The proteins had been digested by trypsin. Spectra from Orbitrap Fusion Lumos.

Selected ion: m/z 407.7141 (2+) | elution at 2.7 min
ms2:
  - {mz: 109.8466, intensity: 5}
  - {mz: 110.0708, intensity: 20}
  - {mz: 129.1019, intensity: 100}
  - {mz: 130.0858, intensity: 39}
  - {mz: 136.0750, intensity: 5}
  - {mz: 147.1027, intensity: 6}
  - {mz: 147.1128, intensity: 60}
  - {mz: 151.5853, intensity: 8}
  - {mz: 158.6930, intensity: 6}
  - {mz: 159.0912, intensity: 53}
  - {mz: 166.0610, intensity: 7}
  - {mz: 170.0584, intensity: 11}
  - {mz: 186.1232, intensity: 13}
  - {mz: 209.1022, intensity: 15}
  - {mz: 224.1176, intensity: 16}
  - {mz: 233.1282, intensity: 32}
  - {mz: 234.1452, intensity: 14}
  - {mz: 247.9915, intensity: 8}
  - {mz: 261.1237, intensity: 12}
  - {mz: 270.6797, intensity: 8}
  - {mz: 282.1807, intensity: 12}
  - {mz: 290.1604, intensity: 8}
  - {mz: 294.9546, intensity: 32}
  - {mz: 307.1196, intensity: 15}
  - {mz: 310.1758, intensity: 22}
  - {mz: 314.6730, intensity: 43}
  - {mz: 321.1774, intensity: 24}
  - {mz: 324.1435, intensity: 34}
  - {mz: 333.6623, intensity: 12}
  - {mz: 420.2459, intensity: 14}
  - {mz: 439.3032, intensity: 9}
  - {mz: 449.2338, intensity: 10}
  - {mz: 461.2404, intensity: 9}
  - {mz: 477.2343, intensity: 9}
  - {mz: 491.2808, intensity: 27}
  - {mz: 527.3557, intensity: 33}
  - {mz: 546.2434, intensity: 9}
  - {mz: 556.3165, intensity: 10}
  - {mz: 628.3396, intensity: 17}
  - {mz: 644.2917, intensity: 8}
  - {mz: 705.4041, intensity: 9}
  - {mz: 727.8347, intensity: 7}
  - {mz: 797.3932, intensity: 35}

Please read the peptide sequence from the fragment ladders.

From precursor m/z 407.7141 and charge 2+, the neutral mass comes to 813.414 Da.

y ions read from the C-terminal end; the starting point is water plus a proton (19.018):
y1 147.1128: +128.0950 = K
y2 234.1452: +87.0324 = S
y3 321.1774: +87.0322 = S
y4 420.2459: +99.0685 = V
y5 491.2808: +71.0349 = A
y6 628.3396: +137.0588 = H
Delta mass, final y ion to intact peptide (MH+): 186.08 = W

We match the spectrum to WHAVSSK, calculated mass 813.413 Da.

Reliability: near certain, 99%
Peak annotations: 110.07 -> imm(H), 129.10 -> y1-H2O, 130.09 -> y1-NH3, 147.11 -> y1, 159.09 -> imm(W), 209.10 -> internal HA, 234.15 -> y2, 314.67 -> y6++, 321.18 -> y3, 324.14 -> b2, 420.25 -> y4, 491.28 -> y5, 628.34 -> y6